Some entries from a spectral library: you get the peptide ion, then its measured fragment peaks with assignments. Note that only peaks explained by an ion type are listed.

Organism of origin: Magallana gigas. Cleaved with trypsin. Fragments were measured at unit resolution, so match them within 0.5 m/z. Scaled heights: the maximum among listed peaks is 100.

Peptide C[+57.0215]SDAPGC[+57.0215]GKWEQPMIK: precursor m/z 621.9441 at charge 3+
716.10 <100> y12++
809.10 <74> y14++
751.57 <25> y13++
852.56 <14> y15++
477.82 <12> y12+++
363.17 <9> b3
434.22 <9> b4
667.72 <8> y11++
488.35 <6> y4
931.52 <5> y7
248.09 <5> b2
805.35 <3> b8
932.45 <3> y7 isotope
Certainty: 0.99

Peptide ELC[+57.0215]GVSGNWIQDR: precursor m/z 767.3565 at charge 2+
975.49 <100> y8
646.46 <53> y11++
976.48 <42> y8 isotope
888.46 <33> y7
758.60 <24> p-H2O++
531.27 <20> y4
418.30 <17> y3
442.25 <17> b4-H2O
541.25 <17> b5-H2O
559.27 <16> b5
985.53 <16> b9-H2O
513.21 <13> y4-H2O
1131.53 <13> y10
986.51 <12> b9-H2O isotope
889.47 <12> y7 isotope
717.49 <12> y5
566.39 <10> y10++
628.31 <9> b6-H2O
831.43 <9> y6
1132.57 <9> y10 isotope
385.23 <8> b3-H2O
1098.55 <6> b10-H2O
1003.53 <5> b9
1116.54 <5> b10
1074.56 <4> y9
629.14 <4> b6-H2O isotope
832.46 <3> y6 isotope
290.27 <3> y2
Certainty: 0.99

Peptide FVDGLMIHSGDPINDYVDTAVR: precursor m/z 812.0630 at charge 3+
1094.76 <100> y20++
632.07 <70> y11++
1052.53 <63> y9
1053.57 <47> y9 isotope
561.34 <41> y5
660.41 <39> y6
1172.58 <37> b11
938.56 <27> y8
823.48 <26> y7
692.12 <24> b13++
886.63 <21> y16++
937.68 <19> b17++
661.46 <19> y6 isotope
1173.49 <17> b11 isotope
824.50 <16> y7 isotope
830.15 <15> y15++
562.34 <15> y5 isotope
446.32 <15> y4
939.49 <12> y8 isotope
1262.74 <10> y11
928.59 <9> b17-H2O++
920.47 <9> y8-H2O
913.58 <8> b8
797.44 <8> b15-H2O++
526.76 <8> y9++
Certainty: 0.99

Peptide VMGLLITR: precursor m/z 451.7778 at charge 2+
672.43 <100> y6
502.31 <34> y4
203.09 <21> a2
673.43 <20> y6 isotope
389.29 <19> y3
231.09 <18> b2
401.30 <15> b4
442.62 <15> p-H2O++
514.21 <14> b5
373.25 <9> a4
276.22 <7> y2
627.29 <6> b6
803.44 <5> y7
288.19 <4> b3
503.31 <4> y4 isotope
615.44 <4> y5
515.17 <3> b5 isotope
390.31 <2> y3 isotope
213.23 <2> b2-H2O
175.10 <2> y1
804.42 <1> y7 isotope
616.47 <1> y5 isotope
Certainty: 0.99

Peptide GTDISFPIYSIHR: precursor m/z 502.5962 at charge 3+
589.13 <100> b11-H2O++
674.59 <72> y11++
560.32 <33> y9++
516.95 <16> y8++
616.87 <11> y10++
387.22 <5> b4
274.22 <4> b3
Certainty: 0.99

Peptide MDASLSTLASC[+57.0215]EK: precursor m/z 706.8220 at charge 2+
697.60 <100> p-H2O++
895.38 <87> y8
594.28 <70> y5
523.20 <60> y4
896.37 <52> y8 isotope
808.36 <31> y7
1008.49 <20> y9
890.45 <20> b9
518.21 <16> b5
595.25 <16> y5 isotope
1095.53 <15> y10
872.42 <15> b9-H2O
436.23 <13> y3
1009.41 <13> y9 isotope
1166.55 <12> y11
500.23 <11> b5-H2O
809.36 <11> y7 isotope
524.16 <10> y4 isotope
891.43 <9> b9 isotope
583.96 <8> y11++
959.39 <8> b10-H2O
Certainty: 0.99